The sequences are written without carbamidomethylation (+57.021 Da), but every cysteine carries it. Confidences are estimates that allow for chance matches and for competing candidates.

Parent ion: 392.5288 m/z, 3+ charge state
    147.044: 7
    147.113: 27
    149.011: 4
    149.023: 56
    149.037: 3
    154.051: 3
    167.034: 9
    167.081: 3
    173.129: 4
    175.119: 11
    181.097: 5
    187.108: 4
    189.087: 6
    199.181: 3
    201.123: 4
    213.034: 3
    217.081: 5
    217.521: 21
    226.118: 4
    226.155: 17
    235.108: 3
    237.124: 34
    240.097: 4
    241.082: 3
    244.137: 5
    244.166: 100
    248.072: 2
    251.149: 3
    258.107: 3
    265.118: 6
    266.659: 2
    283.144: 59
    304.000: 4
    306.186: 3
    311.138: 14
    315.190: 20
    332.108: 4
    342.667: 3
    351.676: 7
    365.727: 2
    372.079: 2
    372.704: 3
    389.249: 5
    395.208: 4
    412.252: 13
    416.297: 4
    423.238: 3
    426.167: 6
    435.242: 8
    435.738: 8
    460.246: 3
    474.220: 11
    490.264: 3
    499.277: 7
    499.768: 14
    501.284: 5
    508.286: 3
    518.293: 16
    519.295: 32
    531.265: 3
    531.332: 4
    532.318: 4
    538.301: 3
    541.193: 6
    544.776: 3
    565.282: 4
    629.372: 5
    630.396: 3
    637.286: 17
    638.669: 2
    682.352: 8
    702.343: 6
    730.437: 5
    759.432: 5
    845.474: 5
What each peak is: 147.113 = y1 | 565.282 = y5 | 283.144 = y5++ | 702.343 = y6 | 351.676 = y6++ | 544.776 = y9++ | 248.072 = b2 | 342.667 = y6-H2O++
Call: SCLIHTTSEK
Estimated probability: 0.85
PTMs: only the fixed ones | Elemental formula: C48H82N14O18S | Calculated monoisotopic mass: 1174.5652 Da | Precursor error: -0.6 ppm | Bond coverage: 5 of 9 | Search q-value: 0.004

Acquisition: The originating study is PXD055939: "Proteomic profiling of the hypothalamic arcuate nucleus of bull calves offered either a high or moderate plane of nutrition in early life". Sample source (organism): Bos taurus. Conditions of this sample: material: hypothalamic arcuate nucleus. Proteins were digested with trypsin. MS2 spectra: HCD, acquired on Q Exactive HF.